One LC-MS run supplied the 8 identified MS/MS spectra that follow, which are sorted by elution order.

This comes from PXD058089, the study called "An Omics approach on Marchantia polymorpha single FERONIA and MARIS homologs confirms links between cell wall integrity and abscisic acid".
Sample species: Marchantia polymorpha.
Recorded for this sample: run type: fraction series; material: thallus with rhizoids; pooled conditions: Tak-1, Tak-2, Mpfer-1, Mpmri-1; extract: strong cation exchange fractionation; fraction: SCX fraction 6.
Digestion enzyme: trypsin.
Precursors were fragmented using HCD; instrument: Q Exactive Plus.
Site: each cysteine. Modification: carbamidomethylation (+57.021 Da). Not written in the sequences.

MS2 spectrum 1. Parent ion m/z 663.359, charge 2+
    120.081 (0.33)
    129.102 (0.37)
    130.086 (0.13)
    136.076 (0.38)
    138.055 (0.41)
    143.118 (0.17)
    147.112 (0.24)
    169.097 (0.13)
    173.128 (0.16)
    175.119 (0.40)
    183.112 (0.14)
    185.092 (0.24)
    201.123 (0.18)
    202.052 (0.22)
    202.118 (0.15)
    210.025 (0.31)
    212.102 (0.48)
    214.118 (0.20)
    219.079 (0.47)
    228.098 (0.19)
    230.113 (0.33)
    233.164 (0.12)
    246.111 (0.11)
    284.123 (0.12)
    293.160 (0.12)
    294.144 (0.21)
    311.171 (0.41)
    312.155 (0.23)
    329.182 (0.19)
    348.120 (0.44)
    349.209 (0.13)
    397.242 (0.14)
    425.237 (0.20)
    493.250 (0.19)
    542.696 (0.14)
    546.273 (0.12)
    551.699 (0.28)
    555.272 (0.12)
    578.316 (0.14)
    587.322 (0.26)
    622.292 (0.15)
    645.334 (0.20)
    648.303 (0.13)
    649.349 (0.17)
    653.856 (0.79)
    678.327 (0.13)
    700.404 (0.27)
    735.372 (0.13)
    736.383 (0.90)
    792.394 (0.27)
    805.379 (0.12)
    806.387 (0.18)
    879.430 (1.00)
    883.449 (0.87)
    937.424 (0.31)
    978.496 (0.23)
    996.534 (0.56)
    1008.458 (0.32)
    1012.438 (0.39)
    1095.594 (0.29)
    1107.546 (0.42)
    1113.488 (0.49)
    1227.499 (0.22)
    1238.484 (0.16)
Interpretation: QTVLFSATQTTK selected as M+1
Probability correct: 99%
Other possibilities: none found
Chemical formula: C58H97N15O20
Protein match: ATP-dependent RNA helicase (AXG93_4875s1170, A0A176WML7)
Peaks accounted for: 120.081 immonium F | 129.102 y1-H2O | 130.086 y1-NH3 | 147.112 y1 | 202.118 a2 | 212.102 b2-H2O | 230.113 b2 | 311.171 b3-H2O | 312.155 b3-NH3 | 329.182 b3 | 349.209 y3 | 425.237 b4-NH3 | 578.316 y5 | 649.349 y6 | 653.856 precursor-H2O^2 | 736.383 y7 | 883.449 y8 | 996.534 y9 | 1095.594 y10

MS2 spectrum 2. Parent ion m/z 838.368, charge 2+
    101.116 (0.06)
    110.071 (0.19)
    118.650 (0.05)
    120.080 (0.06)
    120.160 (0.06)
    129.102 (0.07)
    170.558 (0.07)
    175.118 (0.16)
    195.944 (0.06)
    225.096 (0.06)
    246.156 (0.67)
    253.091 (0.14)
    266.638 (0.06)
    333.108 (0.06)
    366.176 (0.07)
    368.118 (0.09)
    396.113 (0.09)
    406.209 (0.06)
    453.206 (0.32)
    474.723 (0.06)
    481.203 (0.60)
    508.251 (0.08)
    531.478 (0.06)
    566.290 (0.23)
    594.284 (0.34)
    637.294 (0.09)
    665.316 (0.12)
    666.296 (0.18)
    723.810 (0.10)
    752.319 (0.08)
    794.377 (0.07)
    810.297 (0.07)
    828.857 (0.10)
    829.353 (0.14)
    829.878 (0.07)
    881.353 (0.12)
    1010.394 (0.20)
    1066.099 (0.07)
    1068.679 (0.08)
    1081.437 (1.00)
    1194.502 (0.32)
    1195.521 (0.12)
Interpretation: IDDHIAEEDEFDAR selected as M+1
Probability correct: 99%
Other possibilities: none found
Chemical formula: C70H103N19O29
Peaks accounted for: 110.071 immonium H | 120.080 immonium F | 175.118 y1 | 225.096 int(DH-CO) | 246.156 y2 | 253.091 int(DH) | 366.176 int(DHI) | 368.118 int(DDH) | 453.206 b8-H2O^2 | 481.203 b4 | 508.251 y4 | 566.290 a5 | 594.284 b5 | 637.294 y5 | 665.316 b6 | 666.296 y11^2 | 723.810 y12^2 | 752.319 y6 | 794.377 b7 | 828.857 precursor-H2O^2 | 829.353 precursor-NH3^2 | 881.353 y7 | 1010.394 y8 | 1081.437 y9

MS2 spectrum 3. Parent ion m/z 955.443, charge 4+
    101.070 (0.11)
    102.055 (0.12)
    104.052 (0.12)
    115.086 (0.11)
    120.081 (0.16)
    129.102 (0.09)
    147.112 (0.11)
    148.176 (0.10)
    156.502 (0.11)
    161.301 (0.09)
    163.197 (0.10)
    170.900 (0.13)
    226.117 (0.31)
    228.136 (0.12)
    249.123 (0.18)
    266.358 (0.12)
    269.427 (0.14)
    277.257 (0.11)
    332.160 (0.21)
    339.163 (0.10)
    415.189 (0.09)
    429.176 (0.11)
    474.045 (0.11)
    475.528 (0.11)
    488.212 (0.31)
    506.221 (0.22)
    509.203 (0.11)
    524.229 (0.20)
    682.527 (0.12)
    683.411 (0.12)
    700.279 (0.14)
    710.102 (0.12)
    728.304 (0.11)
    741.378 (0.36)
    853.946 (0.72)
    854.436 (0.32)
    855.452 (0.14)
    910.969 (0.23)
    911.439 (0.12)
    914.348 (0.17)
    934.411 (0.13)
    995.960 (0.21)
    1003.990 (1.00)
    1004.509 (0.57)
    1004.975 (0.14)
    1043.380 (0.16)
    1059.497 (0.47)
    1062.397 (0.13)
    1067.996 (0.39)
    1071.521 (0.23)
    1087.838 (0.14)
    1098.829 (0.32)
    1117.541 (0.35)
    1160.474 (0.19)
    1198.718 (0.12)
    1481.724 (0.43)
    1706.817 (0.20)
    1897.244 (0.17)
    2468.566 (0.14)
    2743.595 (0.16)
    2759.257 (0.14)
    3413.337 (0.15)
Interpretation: FTTSSPPSSDESMTEVQGENPQPVVDSESDLHQKK selected as M+1
Probability correct: 90%
Other possibilities: none found
Chemical formula: C159H249N43O64S
Peaks accounted for: 101.070 immonium Q | 102.055 immonium E | 104.052 immonium M | 120.081 immonium F | 129.102 y1-H2O | 147.112 y1 | 249.123 b2 | 332.160 b3-H2O | 506.221 b5-H2O | 524.229 b5 | 741.378 y13^2 | 853.946 y15^2 | 855.452 y7 | 910.969 y16^2 | 1003.990 y18^2 | 1059.497 y19-NH3^2 | 1067.996 y19^2 | 1071.521 y9 | 1098.829 y30^3 | 1117.541 y20^2 | 1481.724 y13

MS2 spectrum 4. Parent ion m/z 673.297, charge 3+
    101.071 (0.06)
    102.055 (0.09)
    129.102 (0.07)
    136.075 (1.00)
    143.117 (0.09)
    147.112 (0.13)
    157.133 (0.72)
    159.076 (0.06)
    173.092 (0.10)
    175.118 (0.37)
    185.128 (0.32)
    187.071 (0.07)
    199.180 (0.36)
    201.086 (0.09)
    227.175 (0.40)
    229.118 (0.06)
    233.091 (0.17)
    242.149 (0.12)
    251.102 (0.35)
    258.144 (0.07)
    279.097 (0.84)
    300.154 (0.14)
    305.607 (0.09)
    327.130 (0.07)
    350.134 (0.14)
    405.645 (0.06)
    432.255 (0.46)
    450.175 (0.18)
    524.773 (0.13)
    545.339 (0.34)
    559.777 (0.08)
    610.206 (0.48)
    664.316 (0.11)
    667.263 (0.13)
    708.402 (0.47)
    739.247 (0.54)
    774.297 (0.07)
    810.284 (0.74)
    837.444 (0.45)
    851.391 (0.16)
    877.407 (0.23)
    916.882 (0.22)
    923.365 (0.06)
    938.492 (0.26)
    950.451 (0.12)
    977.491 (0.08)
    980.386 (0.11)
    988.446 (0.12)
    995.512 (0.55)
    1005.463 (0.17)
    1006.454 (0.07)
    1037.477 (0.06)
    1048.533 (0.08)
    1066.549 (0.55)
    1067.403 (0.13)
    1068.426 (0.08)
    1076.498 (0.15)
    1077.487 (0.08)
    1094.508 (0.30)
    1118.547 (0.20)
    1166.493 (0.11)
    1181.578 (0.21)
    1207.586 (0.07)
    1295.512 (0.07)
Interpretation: ALDAVDHEVSGLAECCDR selected as M+1
Probability correct: 99%
Other possibilities: none found
Chemical formula: C80H129N25O32S2
Protein match: Conserved oligomeric Golgi complex subunit 6 (AXG93_3873s1100, A0A176VJL8)
Peaks accounted for: 102.055 immonium E | 157.133 a2 | 175.118 y1 | 185.128 b2 | 242.149 int(GLA) | 258.144 int(SGL) | 300.154 b3 | 305.607 y4^2 | 405.645 y6^2 | 450.175 y3 | 610.206 y4 | 739.247 y5 | 810.284 y6 | 851.391 b8 | 916.882 y16^2 | 923.365 y7 | 950.451 b9 | 980.386 y8 | 1037.477 b10 | 1076.498 b11-H2O | 1094.508 b11 | 1166.493 y10 | 1207.586 b12 | 1295.512 y11

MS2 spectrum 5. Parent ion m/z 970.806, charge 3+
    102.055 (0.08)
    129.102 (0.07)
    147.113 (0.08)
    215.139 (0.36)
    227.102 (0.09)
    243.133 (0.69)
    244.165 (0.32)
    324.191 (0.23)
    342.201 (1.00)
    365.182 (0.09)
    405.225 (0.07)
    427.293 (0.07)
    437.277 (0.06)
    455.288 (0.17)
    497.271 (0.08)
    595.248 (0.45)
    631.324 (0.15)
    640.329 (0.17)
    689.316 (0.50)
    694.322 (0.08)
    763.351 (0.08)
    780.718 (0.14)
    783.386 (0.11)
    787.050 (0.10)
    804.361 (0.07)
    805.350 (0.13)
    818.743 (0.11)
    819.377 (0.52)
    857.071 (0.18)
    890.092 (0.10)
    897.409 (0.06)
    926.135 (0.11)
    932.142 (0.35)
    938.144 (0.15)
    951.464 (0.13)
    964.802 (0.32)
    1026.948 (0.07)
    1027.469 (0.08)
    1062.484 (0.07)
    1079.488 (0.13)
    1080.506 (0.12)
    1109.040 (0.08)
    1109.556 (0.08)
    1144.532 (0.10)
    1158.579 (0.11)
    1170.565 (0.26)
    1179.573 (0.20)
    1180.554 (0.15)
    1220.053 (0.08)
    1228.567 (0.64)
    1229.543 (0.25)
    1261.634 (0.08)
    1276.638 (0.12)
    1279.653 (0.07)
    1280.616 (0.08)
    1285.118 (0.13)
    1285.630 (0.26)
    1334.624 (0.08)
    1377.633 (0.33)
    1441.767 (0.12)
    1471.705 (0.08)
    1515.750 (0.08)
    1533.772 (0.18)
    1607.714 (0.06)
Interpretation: EIVLPAHVEESVTEPEAEKEVPSS[+79.9663]PK
Probability correct: 85%
Other possibilities: EIVLPAHVEESVTEPEAEKEVPS[+79.9663]SPK - 15%
The doubt is over which residue is modified.
Chemical formula: C124H201N30O48P
Protein match: Uncharacterized protein (AXG93_2381s1380, A0A176VQ56)
Peaks accounted for for the first candidate: 102.055 a1 | 129.102 y1-H2O | 147.113 y1 | 215.139 a2 | 227.102 int(EP) | 243.133 b2 | 244.165 y2 | 324.191 b3-H2O | 342.201 b3 | 405.225 int(PAHV) | 427.293 a4 | 437.277 b4-H2O | 455.288 b4 | 497.271 y5-H3PO4 | 595.248 y5 | 640.329 y12-H3PO4^2 | 689.316 y12^2 | 694.322 y6 | 804.361 y14^2 | 805.350 y7-H2O | 857.071 y23^3 | 890.092 y24^3 | 897.409 y16^2 | 938.144 precursor-H3PO4^3 | 951.464 y8 | 964.802 precursor-H2O^3 | 1062.484 y9-H2O | 1080.506 y9 | 1109.040 b20^2 | 1144.532 y20^2 | 1158.579 b21^2 | 1179.573 y22-H3PO4^2 | 1220.053 y22-NH3^2 | 1228.567 y22^2 | 1279.653 y12-H3PO4 | 1285.118 y23^2 | 1285.630 y24-H3PO4^2 | 1334.624 y24^2 | 1377.633 y12 | 1515.750 b14-H2O | 1533.772 b14 | 1607.714 y14

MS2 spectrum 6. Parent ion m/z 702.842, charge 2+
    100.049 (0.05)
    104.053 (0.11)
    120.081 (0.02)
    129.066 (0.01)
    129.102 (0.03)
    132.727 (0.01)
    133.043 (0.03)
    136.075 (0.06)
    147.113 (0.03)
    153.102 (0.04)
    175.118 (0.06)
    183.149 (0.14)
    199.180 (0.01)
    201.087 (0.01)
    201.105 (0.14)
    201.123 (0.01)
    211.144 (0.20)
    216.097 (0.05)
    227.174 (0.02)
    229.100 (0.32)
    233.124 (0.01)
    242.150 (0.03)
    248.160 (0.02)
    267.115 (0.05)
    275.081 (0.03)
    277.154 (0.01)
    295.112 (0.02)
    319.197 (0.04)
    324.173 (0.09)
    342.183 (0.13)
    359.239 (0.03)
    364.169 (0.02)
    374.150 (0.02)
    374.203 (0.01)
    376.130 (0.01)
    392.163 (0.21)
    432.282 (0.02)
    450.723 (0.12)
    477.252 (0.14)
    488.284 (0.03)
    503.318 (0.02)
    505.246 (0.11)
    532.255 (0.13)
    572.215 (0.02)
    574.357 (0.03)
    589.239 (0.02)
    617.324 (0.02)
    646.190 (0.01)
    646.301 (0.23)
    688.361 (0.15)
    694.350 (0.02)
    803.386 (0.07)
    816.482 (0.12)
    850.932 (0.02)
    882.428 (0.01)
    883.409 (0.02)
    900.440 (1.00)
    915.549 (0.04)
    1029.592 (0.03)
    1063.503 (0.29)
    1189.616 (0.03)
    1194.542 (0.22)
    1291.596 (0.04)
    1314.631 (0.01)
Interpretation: LPMYPDAEELAR
Probability correct: 99%
Other possibilities: none found
Chemical formula: C62H97N15O20S
Protein match: Phospho-2-dehydro-3-deoxyheptonate aldolase (AXG93_4346s1040, A0A176WRX1)
Peptide ends: one end was not made by the enzyme
Peaks accounted for: 104.053 immonium M | 136.075 immonium Y | 175.118 y1 | 183.149 a2 | 201.087 int(AE) | 201.105 int(PM-CO) | 211.144 b2 | 229.100 int(PM) | 267.115 int(MY-CO) | 295.112 int(MY) | 324.173 b3-H2O | 342.183 b3 | 359.239 y3 | 392.163 int(PMY) | 450.723 y8^2 | 477.252 a4 | 488.284 y4 | 505.246 b4 | 532.255 y9^2 | 617.324 y5 | 646.301 y11^2 | 688.361 y6 | 803.386 y7 | 882.428 y8-H2O | 883.409 y8-NH3 | 900.440 y8 | 1063.503 y9 | 1194.542 y10 | 1291.596 y11

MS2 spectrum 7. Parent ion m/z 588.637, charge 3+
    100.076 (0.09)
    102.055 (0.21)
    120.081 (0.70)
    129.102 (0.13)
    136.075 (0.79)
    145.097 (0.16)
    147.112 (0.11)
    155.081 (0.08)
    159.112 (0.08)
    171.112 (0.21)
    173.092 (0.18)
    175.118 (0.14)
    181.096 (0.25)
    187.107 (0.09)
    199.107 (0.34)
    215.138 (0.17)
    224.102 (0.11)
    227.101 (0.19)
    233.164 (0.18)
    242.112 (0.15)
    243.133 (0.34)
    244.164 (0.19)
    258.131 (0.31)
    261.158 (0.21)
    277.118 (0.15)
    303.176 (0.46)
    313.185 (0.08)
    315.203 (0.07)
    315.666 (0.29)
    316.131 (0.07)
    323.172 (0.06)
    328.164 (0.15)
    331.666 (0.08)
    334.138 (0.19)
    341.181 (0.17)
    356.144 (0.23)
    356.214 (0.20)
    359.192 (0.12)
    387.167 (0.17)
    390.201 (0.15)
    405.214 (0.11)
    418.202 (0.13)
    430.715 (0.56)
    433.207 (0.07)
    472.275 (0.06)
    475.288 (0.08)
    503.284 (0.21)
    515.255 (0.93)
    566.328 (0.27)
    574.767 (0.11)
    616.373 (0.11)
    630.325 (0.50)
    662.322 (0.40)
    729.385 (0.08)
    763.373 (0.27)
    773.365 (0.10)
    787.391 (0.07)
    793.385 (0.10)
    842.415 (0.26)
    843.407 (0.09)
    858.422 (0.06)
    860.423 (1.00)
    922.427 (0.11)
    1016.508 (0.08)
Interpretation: ATSVIFEGVPTFPDAGR
Probability correct: 90%
Other possibilities: none found
Chemical formula: C80H122N20O25
Peaks accounted for: 102.055 immonium E | 120.081 immonium F | 145.097 a2 | 155.081 b2-H2O | 159.112 int(SV-CO) | 171.112 int(PT-CO) | 173.092 b2 | 175.118 y1 | 181.096 int(PT-H2O) | 187.107 int(SV) | 199.107 int(PT) | 233.164 int(IF-CO) | 242.112 b3-H2O | 258.131 y5^2 | 261.158 int(IF) | 277.118 int(FE) | 303.176 y3 | 316.131 int(FEG-H2O) | 331.666 y6^2 | 334.138 int(FEG) | 341.181 b4-H2O | 359.192 b4 | 390.201 int(IFE) | 418.202 y4 | 430.715 y8^2 | 433.207 int(FEGV) | 472.275 b5 | 515.255 y5 | 662.322 y6 | 763.373 y7 | 787.391 b8-H2O | 842.415 y8-H2O | 860.423 y8 | 1016.508 y10

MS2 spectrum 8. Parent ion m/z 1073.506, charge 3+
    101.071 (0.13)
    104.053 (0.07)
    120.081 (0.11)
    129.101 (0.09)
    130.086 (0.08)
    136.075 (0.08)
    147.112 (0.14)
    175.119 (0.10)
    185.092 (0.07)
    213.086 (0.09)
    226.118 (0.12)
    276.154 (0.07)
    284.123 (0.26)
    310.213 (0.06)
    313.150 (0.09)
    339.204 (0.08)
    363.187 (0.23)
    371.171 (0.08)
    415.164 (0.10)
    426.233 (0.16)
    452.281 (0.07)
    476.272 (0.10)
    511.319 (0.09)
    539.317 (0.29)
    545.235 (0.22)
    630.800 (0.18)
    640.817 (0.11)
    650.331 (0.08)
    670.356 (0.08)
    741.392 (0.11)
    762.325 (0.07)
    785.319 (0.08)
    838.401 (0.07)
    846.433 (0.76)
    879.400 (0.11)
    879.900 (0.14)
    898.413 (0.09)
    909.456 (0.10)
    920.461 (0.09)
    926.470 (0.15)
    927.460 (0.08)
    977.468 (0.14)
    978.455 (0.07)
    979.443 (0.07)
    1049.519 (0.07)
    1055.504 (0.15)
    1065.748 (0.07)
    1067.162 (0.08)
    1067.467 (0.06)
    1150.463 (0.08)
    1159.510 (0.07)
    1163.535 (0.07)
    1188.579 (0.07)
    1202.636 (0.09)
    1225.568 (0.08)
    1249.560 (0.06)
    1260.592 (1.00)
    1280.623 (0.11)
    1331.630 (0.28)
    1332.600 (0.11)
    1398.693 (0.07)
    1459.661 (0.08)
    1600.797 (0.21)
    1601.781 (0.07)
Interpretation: SPQLLMANAEGSVVDNMQAPDAMPSWISEK selected as M+2
Probability correct: 85%
Other possibilities: SPQLLMANAEGSVVDN[+0.9840]MQAPDAMPSWISEK selected as M+1 - 10%
Deamidation and a 13C precursor both add about 1 Da.
Chemical formula: C137H218N36O47S3
Protein match: soluble epoxide hydrolase (AXG93_146s1290, A0A176W9H0)
Peaks accounted for for the first candidate: 101.071 immonium Q | 104.053 immonium M | 129.101 y1-H2O | 130.086 y1-NH3 | 147.112 y1 | 185.092 b2 | 213.086 int(PD) | 226.118 int(PQ) | 276.154 y2 | 284.123 int(APD) | 313.150 b3 | 339.204 int(PQL) | 363.187 y3 | 371.171 int(PSW) | 415.164 int(PDAM) | 426.233 b4 | 476.272 y4 | 511.319 a5 | 539.317 b5 | 630.800 y11^2 | 670.356 b6 | 741.392 b7 | 838.401 b8-NH3 | 846.433 y7 | 909.456 b9-NH3 | 926.470 b9 | 977.468 y8 | 1055.504 b10 | 1067.162 precursor-NH3^3 | 1163.535 y10 | 1260.592 y11 | 1280.623 b13-H2O | 1331.630 y12